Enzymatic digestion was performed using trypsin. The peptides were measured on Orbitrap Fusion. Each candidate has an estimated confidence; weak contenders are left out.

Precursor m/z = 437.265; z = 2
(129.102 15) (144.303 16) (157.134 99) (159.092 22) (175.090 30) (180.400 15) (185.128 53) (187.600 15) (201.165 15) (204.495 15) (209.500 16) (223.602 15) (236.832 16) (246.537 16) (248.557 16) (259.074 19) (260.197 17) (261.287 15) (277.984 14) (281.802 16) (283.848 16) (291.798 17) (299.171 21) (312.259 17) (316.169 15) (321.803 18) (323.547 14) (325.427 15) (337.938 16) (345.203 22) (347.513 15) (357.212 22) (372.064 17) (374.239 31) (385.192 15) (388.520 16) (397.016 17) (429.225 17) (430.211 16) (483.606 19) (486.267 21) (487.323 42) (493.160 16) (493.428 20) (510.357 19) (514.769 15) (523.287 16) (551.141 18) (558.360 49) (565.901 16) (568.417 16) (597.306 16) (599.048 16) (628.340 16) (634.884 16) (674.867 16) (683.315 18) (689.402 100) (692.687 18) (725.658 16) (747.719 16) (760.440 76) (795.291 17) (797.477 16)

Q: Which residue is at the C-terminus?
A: K = lysine.

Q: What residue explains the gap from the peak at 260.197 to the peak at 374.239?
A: Observed difference: 114.042. Matching residue: asparagine (N). Residue mass: 114.043.

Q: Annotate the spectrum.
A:
260.197 y2 +IK
374.239 y3 +N
487.323 y4 +L
558.360 y5 +A
689.402 y6 +M
345.203 y6(2+)
760.440 y7 +A
185.128 b2 +LA
316.169 b3 +M
129.102 y1-18
357.212 y3-17
597.306 b6-17
157.134 a2
299.171 internal-ALN
430.211 internal-MALN

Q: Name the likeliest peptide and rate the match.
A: LAMALNIK
ID confidence: 99%
Lower-ranked matches: n/a

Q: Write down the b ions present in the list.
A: b2 and b3.

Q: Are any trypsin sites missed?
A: There are none.

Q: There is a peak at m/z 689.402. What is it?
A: m/z 689.402 is due to y6, that is, the last 6 residues (MALNIK), charge 1+.